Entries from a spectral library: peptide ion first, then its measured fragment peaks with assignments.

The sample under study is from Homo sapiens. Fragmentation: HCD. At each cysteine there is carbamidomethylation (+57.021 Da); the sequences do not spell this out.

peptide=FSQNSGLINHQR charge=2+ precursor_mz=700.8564
120.081	51	imm F
130.319	6	?
136.076	15	?
175.119	44	y1
197.128	10	?
207.114	10	a2
216.099	9	int. SQ
260.134	9	?
303.177	40	y2
330.141	11	int. SQN
357.685	10	?
438.070	9	?
440.236	20	y3
554.281	98	y4
574.799	12	y10-H2O^2
575.297	66	y10-NH3^2
588.672	10	?
618.807	11	y11-NH3^2
627.323	18	y11^2
667.366	51	y5
674.552	11	?
683.344	50	?
692.341	43	p-NH3^2
697.513	17	?
780.445	16	y6
832.369	18	?
832.624	14	?
837.462	98	y7
864.379	36	?
864.636	15	?
865.118	14	?
873.052	11	?
924.508	100	y8
1038.542	86	y9
1149.569	16	y10-NH3
P(correct): 0.99

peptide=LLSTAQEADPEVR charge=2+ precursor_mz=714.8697
101.071	5	imm Q
110.071	9	?
120.081	8	?
129.102	36	?
130.086	4	?
136.076	31	?
147.113	7	?
171.076	10	int. ST-H2O
171.113	10	?
173.092	9	int. TA
173.129	4	int. LS-CO
175.119	31	y1
178.053	4	?
185.092	4	?
189.087	4	int. ST
199.180	51	a2
200.103	8	int. AQ
201.123	4	int. LS
210.025	5	?
213.124	3	?
226.119	4	?
227.175	27	b2
230.077	13	?
235.144	20	?
242.113	9	?
244.093	4	?
263.139	15	?
274.187	23	y2
285.156	5	?
289.189	3	?
314.207	4	b3
329.147	4	int. AQE
355.200	8	?
356.193	8	?
397.245	4	b4-H2O
412.752	9	?
427.229	13	?
456.292	7	?
463.222	4	y8-H2O^2
468.281	3	b5-H2O
472.286	5	?
498.263	10	?
500.283	100	y4
610.365	14	?
611.374	17	?
615.307	13	y5
663.384	14	?
663.877	12	?
672.397	8	?
686.340	19	y6
698.375	8	?
766.362	5	?
815.390	22	y7
816.379	8	?
842.510	22	?
855.536	9	?
909.432	11	?
926.413	8	y8-NH3
943.445	28	y8
1014.477	21	y9
1095.491	8	?
1115.521	10	y10
1166.547	14	?
1202.556	20	y11
P(correct): 0.99

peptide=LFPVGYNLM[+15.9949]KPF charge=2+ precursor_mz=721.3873
120.082	30	imm F
129.104	9	?
136.077	3	imm Y
169.135	62	int. PV-CO
197.130	30	int. PV
212.141	3	?
226.157	3	int. KP
233.167	56	a2
254.152	11	int. PVG
261.130	4	int. LM[+15.9949]
261.162	19	b2
263.141	69	y2
276.140	20	int. M[+15.9949]K
313.027	3	?
335.139	4	int. GYN
358.215	5	b3
375.171	4	int. NLM[+15.9949]
389.223	15	int. LM[+15.9949]K
391.239	16	y3
417.217	6	int. PVGY
420.228	3	?
428.244	3	?
448.222	7	int. GYNL
486.240	3	?
503.270	4	int. NLM[+15.9949]K
508.769	6	?
514.234	12	?
517.774	3	?
531.261	11	int. PVGYN
538.282	9	?
539.274	3	?
542.783	2	y9^2
547.777	3	?
559.310	27	y10-CH4SO^2
578.228	4	?
582.303	3	?
582.801	4	y10-NH3^2
591.310	100	y10^2
595.260	12	?
616.350	4	?
627.316	6	?
644.345	13	int. PVGYNL
651.359	7	y5
659.363	4	b6-H2O
664.844	6	y11^2
701.401	3	y6-CH4SO
710.359	3	?
723.358	5	?
727.385	7	?
765.404	12	y6
774.355	5	?
791.386	9	?
822.423	4	?
855.482	13	?
864.471	2	y7-CH4SO
919.478	29	?
921.490	18	y8-CH4SO
928.465	6	y7
985.490	53	y8
1020.558	5	y9-CH4SO
1066.548	2	?
1084.561	13	y9
1117.612	17	y10-CH4SO
1181.615	28	y10
P(correct): 0.99